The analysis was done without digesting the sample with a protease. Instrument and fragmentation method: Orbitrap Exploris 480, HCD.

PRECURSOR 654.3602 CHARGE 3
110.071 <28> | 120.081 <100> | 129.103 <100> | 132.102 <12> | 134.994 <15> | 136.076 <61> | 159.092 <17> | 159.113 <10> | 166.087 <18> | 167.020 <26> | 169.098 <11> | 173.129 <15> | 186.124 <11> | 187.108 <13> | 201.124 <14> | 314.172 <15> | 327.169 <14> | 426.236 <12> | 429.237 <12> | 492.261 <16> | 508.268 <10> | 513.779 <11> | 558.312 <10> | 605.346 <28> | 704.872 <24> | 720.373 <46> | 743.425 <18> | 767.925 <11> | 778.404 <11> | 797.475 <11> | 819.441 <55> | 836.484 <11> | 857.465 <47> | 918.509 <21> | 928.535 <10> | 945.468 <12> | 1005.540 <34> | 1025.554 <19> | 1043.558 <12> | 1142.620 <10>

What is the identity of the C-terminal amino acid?
Leucine or isoleucine, written L/I.

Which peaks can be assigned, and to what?
132.102 is y1, 492.261 is y4, 605.346 is y5, 720.373 is y6, 819.441 is y7, 918.509 is y8, 1005.540 is y9, 743.425 is b7, 857.465 is b8, 429.237 is b8(2+), 1043.558 is b10, 1025.554 is b10-H2O, 159.113 is internal-VS-CO, 169.098 is internal-VS-H2O, 187.108 is internal-VS, 314.172 is internal-VVD, 120.081 is immonium F

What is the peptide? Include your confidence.
AFRVPTANVSVVDLTCRL
Estimated probability: 0.99
Close rivals: nothing close